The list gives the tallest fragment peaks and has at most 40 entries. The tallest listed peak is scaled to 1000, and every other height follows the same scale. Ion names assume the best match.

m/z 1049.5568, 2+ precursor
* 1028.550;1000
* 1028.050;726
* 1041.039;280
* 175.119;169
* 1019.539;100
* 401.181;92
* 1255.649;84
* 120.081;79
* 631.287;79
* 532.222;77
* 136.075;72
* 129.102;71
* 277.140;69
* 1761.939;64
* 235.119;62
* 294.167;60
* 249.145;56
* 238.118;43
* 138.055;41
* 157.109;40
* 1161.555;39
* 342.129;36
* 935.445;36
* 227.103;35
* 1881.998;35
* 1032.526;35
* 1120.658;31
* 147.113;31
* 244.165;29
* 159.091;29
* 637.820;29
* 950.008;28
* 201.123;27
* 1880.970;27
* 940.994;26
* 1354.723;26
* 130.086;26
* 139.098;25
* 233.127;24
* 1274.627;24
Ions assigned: 175.119 [y1+] | 294.167 [b2+] | 935.445 [b7+] | 1161.555 [b9+] | 1274.627 [b10+] | 637.820 [b10++] | 157.109 [y1-H2O+] | 277.140 [b2-NH3+] | 1041.039 [p-NH3++] | 120.081 [imm(F)] | 136.075 [imm(Y)]
First choice: RHPYFYAPELLFFAK[Carbamyl]R
Confidence in the match: about even

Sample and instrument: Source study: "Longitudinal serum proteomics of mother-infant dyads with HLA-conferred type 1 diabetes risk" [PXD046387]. Derived from Homo sapiens. Recorded for this sample: material: cord blood serum; clinical group: HLA-conferred type 1 diabetes risk; time: birth. The digesting enzyme was trypsin. The mass spectrometer used was Q Exactive HF, with HCD as the fragmentation method.